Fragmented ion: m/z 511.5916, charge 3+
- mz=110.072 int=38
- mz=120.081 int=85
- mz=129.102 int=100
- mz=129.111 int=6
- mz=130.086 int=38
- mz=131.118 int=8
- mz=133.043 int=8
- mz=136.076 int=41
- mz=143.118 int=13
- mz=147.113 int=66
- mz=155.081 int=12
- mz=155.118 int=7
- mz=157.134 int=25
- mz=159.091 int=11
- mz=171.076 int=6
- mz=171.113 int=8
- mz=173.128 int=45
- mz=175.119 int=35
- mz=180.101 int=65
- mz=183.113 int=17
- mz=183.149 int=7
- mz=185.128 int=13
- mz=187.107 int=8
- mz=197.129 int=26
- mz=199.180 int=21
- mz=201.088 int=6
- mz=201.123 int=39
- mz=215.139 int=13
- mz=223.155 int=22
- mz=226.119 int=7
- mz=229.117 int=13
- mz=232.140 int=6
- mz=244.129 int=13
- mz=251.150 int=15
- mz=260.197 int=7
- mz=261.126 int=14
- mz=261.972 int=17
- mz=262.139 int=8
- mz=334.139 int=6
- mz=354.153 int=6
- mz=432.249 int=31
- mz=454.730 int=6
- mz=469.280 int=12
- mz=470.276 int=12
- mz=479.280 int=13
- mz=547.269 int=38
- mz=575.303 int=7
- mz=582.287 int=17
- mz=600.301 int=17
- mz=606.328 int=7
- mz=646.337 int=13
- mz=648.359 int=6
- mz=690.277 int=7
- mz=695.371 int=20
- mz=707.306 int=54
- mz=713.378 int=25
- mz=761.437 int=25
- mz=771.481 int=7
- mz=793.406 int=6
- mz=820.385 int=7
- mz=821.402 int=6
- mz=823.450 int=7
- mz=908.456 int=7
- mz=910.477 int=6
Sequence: DKTPTGLLC(cam)N(deam)GLDK
Match confidence: secure
Modifications: carbamidomethylation on C9 and deamidation on N10; Elemental formula: C64H109N17O24S; Monoisotopic mass: 1531.7552 Da; Error: -1.5 ppm; From protein: Peroxisomal bifunctional enzyme (TRIADDRAFT_63801, B3RQJ3); Observed mass: 1531.753 Da; Residues whose order the peaks leave open: D1-K2, T3-G6, G11-L12
Peak assignments: 129.102 (y1-H2O), 130.086 (y1-NH3), 133.043 (C(cam) immonium), 147.113 (y1), 226.119 (b2-H2O), 244.129 (b2), 262.139 (y2), 354.153 (y6++), 432.249 (y4), 547.269 (y5), 582.287 (b6-H2O), 600.301 (b6), 690.277 (y6-NH3), 695.371 (b7-H2O), 707.306 (y6), 713.378 (b7), 820.385 (y7)

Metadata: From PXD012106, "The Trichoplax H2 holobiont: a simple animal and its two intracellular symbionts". Material from Trichoplax sp. H2 was analysed. Experimental condition: material: whole animals. Digestion of the proteins employed trypsin. Instrument: Q Exactive, HCD.